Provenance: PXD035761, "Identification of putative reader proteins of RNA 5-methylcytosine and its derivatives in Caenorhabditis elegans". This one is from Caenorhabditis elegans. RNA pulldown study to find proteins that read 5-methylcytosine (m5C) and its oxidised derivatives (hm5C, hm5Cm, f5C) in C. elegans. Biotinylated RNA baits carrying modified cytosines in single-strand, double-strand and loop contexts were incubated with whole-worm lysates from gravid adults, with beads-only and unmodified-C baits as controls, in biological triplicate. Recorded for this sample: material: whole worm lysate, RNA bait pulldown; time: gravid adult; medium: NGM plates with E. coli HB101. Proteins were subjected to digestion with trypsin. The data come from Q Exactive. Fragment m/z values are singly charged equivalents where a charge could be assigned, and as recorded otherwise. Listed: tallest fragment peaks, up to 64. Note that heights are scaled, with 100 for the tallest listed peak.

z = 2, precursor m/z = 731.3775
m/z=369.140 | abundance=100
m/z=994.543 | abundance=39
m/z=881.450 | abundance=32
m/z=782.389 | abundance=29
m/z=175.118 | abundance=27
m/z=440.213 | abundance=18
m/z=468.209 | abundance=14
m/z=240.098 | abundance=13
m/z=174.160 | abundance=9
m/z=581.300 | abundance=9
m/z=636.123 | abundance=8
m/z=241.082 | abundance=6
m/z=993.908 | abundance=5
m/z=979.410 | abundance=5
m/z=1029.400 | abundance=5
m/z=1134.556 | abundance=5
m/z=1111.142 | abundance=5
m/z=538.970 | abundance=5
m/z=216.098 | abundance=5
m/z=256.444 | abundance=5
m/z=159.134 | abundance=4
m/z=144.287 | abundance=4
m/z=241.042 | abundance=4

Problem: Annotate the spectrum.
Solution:
y1 +R 175.118
y6 782.389
y7 +V 881.450
y8 +I 994.543
b2 +(pyro)-QQ 240.098
b3 +E 369.140
b4 +V 468.209
a4 440.213

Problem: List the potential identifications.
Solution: (pyro)-QQEVIVNELNHR - 0.99

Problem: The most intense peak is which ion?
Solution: The ion at m/z 369.140 is b3, corresponding to the first 3 residues (QQE), charge 1+.

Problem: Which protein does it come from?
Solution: Ribosome-binding protein 1 (tcc-1, Q9GRZ9), residues 429 to 440.